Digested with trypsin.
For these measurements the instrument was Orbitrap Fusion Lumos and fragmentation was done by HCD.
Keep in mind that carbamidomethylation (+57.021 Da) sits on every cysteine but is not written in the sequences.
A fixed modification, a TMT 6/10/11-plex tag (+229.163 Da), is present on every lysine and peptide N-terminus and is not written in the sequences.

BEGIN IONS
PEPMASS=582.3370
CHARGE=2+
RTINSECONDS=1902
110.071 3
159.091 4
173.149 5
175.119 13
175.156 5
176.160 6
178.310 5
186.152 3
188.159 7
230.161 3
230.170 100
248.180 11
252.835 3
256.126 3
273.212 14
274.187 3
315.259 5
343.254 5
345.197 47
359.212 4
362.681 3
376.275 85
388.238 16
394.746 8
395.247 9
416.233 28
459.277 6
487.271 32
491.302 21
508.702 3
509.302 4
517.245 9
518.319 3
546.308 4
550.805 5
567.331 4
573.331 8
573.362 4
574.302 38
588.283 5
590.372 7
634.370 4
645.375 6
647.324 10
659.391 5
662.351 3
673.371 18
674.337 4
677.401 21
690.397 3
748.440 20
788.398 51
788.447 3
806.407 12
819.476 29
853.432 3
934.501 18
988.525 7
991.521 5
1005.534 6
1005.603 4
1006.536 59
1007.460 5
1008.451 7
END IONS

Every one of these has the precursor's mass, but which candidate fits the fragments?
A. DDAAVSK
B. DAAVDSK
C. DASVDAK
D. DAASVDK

D
Matched b and y ion counts: 4 for A, 8 for B, 6 for C and 12 for D.

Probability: 99%
Assigned peaks: intact tag 230.170, b1+ 345.197, y1+ 376.275, a2+ 388.238, b2+ 416.233, a3+ 459.277, b3+ 487.271, y2+ 491.302, a4+ 546.308, precursor-H2O++ 573.331, b4+ 574.302, y3+ 590.372, a5+ 645.375, y4-H2O+ 659.391, b5+ 673.371, y4+ 677.401, y5+ 748.440, b6+ 788.398, y6+ 819.476